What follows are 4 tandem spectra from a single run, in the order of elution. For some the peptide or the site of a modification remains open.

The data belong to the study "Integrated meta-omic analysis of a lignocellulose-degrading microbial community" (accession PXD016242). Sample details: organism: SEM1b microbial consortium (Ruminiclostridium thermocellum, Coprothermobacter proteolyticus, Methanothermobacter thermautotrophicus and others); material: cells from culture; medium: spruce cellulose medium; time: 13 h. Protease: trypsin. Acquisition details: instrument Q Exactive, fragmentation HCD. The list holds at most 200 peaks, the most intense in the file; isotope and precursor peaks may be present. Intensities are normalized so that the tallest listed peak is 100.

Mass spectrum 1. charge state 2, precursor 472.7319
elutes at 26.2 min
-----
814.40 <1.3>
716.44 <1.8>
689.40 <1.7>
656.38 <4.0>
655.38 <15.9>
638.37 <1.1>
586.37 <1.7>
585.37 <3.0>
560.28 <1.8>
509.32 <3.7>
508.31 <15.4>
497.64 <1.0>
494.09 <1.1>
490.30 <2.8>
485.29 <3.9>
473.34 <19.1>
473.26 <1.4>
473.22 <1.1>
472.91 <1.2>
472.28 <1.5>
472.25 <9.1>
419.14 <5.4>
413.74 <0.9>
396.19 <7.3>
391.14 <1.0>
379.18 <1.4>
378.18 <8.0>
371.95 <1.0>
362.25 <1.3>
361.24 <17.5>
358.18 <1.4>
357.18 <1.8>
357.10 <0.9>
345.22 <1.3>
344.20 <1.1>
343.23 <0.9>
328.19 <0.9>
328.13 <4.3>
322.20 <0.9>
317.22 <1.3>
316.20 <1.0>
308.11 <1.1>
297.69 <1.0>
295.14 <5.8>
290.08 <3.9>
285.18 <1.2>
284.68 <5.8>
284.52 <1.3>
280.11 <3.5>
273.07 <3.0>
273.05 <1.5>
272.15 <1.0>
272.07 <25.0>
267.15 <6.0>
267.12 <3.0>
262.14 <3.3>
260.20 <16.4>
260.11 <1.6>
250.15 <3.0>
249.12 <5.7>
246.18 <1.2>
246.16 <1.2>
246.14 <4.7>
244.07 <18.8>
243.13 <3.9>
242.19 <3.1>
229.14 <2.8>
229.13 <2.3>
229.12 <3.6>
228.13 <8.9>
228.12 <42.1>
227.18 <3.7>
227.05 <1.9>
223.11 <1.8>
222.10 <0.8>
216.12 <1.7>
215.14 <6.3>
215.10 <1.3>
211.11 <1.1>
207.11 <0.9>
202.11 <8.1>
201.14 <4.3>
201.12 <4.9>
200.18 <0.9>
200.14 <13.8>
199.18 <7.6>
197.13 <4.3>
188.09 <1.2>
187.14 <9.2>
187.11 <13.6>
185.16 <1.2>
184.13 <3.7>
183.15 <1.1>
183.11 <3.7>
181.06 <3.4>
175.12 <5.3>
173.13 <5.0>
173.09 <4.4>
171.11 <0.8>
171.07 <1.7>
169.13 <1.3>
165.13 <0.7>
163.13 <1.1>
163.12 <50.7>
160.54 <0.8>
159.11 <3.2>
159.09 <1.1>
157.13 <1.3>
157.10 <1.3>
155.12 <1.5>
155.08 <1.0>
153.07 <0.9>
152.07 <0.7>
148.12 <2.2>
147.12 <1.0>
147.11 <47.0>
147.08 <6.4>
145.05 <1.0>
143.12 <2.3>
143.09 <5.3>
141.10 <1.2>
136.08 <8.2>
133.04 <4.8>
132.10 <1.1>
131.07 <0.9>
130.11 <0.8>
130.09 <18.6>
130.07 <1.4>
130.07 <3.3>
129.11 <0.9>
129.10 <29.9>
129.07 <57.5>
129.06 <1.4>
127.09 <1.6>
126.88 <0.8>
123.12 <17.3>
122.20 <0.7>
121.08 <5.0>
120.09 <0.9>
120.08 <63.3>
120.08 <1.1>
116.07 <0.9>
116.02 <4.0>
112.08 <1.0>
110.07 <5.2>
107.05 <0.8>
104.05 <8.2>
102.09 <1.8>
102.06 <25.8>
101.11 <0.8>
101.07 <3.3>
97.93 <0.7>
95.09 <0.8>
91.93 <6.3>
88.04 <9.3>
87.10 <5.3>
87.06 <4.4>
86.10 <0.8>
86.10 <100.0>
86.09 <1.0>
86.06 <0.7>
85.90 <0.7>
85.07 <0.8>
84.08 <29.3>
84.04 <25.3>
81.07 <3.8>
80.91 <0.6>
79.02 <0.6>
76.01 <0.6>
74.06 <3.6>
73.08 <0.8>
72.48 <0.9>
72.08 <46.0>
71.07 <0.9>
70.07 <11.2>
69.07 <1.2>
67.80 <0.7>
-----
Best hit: EC(cam)FFTIK
Confidence: 0.85
Mods: carbamidomethylation on C2
Calculated mass: 943.4473 Da
Precursor mass error: +2.0 ppm
Measured neutral mass: 943.449 Da
Order not fixed by the main ion series: E1-C2
Matched peaks:
| m/z | ion |
|---|---|
| 147.11 | y1 |
| 260.20 | y2 |
| 361.24 | y3 |
| 508.31 | y4 |
| 655.38 | y5 |
| 328.19 | y5 2+ |
| 290.08 | b2 |
| 129.10 | y1-H2O |
| 130.09 | y1-NH3 |
| 242.19 | y2-H2O |
| 343.23 | y3-H2O |
| 490.30 | y4-H2O |
| 246.14 | y4-NH3 2+ |
| 272.07 | b2-H2O |
| 419.14 | b3-H2O |
| 102.06 | a1 |
| 378.18 | FFT-H2O internal |
| 396.19 | FFT internal |
| 74.06 | imm T |
| 84.04 | imm E-H2O |
| 84.08 | imm K-NH3 |
| 86.10 | imm L/I |
| 101.11 | imm K |
| 120.08 | imm F |
| 133.04 | imm C(cam) |
| 87.10 | imm L/I 13C |
| 121.08 | imm F 13C |
| 148.12 | y1 13C |
| 273.07 | b2-H2O 13C |
| 362.25 | y3 13C |
| 379.18 | FFT-H2O internal 13C |
| 509.32 | y4 13C |
| 656.38 | y5 13C |

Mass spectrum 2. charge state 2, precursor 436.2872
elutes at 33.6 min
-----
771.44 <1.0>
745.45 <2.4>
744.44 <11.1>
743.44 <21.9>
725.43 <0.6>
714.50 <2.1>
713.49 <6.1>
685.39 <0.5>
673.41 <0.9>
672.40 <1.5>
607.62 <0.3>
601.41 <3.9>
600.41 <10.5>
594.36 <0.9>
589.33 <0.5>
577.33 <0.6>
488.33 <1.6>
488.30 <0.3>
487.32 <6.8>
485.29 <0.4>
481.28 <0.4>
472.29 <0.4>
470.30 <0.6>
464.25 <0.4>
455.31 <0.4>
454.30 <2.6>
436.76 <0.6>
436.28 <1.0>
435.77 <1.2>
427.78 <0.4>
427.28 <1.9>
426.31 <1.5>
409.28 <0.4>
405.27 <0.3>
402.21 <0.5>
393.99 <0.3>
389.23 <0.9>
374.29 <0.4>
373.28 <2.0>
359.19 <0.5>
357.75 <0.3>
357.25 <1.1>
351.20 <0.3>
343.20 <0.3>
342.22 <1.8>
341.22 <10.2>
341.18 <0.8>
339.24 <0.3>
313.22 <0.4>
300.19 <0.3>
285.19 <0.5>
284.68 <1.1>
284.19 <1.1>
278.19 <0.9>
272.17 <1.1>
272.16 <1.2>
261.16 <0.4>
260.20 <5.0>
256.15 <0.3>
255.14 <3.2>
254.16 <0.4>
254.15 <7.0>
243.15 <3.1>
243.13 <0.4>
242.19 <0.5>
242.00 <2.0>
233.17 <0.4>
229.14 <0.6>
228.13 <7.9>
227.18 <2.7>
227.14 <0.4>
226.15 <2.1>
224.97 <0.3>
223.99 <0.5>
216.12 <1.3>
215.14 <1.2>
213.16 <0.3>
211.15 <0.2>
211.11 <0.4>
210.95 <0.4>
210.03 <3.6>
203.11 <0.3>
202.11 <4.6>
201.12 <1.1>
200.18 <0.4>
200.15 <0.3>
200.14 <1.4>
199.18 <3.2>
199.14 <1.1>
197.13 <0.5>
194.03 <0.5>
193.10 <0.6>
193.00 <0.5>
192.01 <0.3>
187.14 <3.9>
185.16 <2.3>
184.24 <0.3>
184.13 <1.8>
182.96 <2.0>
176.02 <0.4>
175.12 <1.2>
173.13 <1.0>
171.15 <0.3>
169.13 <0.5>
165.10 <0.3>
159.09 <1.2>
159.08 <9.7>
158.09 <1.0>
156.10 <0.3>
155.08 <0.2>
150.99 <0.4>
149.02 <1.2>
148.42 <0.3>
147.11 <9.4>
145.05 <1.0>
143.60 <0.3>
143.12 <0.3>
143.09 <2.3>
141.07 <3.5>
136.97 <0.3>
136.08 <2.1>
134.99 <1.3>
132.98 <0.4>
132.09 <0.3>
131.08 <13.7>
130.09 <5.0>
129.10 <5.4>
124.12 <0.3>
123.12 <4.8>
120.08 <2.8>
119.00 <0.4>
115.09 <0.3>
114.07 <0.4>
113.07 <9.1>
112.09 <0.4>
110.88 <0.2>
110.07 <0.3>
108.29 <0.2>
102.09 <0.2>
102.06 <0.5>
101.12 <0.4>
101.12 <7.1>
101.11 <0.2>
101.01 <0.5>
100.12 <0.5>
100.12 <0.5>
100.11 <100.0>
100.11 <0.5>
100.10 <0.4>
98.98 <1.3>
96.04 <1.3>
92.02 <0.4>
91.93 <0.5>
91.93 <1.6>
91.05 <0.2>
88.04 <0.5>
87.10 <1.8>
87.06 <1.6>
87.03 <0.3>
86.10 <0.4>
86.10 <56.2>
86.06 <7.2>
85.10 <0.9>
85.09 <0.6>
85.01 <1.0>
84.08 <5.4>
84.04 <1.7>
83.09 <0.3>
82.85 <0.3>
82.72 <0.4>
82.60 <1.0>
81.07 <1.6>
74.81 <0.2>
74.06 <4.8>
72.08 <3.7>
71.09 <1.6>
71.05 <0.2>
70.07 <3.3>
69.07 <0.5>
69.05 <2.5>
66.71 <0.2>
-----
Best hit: GTLLNLLK
Confidence: 0.90
Mods: none
Calculated mass: 870.5539 Da
Precursor mass error: +6.9 ppm
Measured neutral mass: 870.560 Da
Order not fixed by the main ion series: G1-T2
Matched peaks:
| m/z | ion |
|---|---|
| 147.11 | y1 |
| 260.20 | y2 |
| 373.28 | y3 |
| 487.32 | y4 |
| 600.41 | y5 |
| 713.49 | y6 |
| 357.25 | y6 2+ |
| 159.08 | b2 |
| 272.16 | b3 |
| 129.10 | y1-H2O |
| 130.09 | y1-NH3 |
| 242.19 | y2-H2O |
| 470.30 | y4-NH3 |
| 141.07 | b2-H2O |
| 254.15 | b3-H2O |
| 481.28 | b5-H2O |
| 594.36 | b6-H2O |
| 131.08 | a2 |
| 427.28 | precursor-H2O 2+ |
| 341.22 | LLN internal |
| 454.30 | LLNL internal |
| 74.06 | imm T |
| 84.08 | imm K-NH3 |
| 86.10 | imm L/I |
| 87.06 | imm N |
| 132.09 | a2 13C |
| 342.22 | LLN internal 13C |
| 357.75 | y6 2+ 13C |
| 374.29 | y3 13C |
| 427.78 | precursor-H2O 2+ 13C |
| 455.31 | LLNL internal 13C |
| 488.33 | y4 13C |
| 601.41 | y5 13C |
| 714.50 | y6 13C |

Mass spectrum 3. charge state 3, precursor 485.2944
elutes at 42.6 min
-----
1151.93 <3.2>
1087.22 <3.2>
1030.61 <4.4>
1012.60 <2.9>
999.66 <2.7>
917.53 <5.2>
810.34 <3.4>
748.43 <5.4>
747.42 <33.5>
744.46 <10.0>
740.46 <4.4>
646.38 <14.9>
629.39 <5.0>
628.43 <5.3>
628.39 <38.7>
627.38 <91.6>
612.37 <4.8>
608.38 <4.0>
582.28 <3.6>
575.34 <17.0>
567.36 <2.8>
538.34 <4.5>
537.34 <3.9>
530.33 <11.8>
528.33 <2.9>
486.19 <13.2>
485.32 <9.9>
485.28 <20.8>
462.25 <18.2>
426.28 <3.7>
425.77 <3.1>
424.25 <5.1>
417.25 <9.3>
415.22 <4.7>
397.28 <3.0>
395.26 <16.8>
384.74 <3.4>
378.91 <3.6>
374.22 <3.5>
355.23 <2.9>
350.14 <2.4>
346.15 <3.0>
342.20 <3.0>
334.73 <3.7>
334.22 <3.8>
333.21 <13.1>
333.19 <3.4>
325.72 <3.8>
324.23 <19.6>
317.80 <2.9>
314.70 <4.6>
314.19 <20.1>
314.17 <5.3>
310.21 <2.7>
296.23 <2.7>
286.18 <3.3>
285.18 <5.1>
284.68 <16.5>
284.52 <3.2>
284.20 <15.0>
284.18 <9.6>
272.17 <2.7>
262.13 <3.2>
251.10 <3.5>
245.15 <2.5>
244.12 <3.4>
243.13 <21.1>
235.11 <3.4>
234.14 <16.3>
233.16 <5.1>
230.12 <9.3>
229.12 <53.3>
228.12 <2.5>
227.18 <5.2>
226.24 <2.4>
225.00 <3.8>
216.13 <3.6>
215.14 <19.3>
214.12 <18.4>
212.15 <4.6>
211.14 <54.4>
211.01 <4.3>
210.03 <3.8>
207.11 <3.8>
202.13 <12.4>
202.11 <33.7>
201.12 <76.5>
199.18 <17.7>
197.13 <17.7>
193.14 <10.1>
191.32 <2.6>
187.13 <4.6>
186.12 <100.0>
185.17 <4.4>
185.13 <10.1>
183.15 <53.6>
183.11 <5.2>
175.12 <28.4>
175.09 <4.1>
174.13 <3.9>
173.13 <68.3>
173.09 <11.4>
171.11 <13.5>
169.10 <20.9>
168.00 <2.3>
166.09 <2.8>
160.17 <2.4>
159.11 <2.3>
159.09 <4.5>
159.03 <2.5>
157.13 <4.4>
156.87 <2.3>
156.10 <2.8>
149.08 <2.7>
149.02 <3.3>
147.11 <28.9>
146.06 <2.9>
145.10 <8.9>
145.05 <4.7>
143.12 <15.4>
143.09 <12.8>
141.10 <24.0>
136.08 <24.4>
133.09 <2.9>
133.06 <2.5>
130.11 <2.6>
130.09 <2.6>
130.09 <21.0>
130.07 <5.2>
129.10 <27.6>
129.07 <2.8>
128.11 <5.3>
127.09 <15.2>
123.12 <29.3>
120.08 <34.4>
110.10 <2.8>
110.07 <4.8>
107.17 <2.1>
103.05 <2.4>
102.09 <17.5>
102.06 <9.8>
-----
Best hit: NVPLIAVTALEVSK
Confidence: 0.99
Mods: none
Calculated mass: 1452.8552 Da
Precursor mass error: +4.3 ppm
Measured neutral mass: 1452.861 Da
Order not fixed by the main ion series: N1-V2, P3-L4
Matched peaks:
| m/z | ion |
|---|---|
| 147.11 | y1 |
| 234.14 | y2 |
| 333.21 | y3 |
| 462.25 | y4 |
| 575.34 | y5 |
| 646.38 | y6 |
| 747.42 | y7 |
| 374.22 | y7 2+ |
| 917.53 | y9 |
| 1030.61 | y10 |
| 214.12 | b2 |
| 424.25 | b4 |
| 537.34 | b5 |
| 608.38 | b6 |
| 129.10 | y1-H2O |
| 130.09 | y1-NH3 |
| 216.13 | y2-H2O |
| 1012.60 | y10-H2O |
| 612.37 | y12-NH3 2+ |
| 186.12 | a2 |
| 284.20 | IAV internal |
| 286.18 | TAL internal |
| 310.21 | VPL internal |
| 314.17 | ALE internal |
| 324.23 | PLI internal |
| 342.20 | LEV internal |
| 395.26 | PLIA internal |
| 397.28 | LIAV internal |
| 415.22 | TALE internal |
| 102.06 | imm E |
| 187.13 | a2 13C |
| 334.22 | y3 13C |
| 748.43 | y7 13C |

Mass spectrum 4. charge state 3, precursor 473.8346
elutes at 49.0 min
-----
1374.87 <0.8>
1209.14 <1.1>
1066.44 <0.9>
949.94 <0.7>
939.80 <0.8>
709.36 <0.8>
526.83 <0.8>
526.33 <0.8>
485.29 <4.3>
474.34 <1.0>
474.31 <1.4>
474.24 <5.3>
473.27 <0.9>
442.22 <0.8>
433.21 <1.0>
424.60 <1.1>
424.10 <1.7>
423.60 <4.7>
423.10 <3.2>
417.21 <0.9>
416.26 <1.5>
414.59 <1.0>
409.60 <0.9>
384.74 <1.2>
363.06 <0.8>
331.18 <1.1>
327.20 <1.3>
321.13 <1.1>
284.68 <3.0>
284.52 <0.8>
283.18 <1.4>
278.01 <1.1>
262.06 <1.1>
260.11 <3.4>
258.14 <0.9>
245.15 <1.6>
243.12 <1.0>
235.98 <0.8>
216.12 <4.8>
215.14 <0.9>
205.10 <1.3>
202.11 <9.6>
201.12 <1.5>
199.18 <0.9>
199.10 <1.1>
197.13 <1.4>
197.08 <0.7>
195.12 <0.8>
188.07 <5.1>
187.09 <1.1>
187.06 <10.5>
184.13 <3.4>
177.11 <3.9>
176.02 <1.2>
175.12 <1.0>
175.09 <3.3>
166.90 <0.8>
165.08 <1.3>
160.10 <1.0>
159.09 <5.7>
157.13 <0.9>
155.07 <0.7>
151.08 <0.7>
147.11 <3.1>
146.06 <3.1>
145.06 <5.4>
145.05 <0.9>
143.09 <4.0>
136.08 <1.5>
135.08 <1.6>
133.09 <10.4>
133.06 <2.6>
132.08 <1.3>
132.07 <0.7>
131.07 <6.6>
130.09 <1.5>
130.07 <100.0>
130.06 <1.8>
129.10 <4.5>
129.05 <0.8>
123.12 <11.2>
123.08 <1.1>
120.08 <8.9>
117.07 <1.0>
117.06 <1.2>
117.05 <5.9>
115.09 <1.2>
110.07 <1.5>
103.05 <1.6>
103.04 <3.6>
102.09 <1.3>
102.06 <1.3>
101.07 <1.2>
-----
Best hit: not identified
Measured neutral mass: 1418.482 Da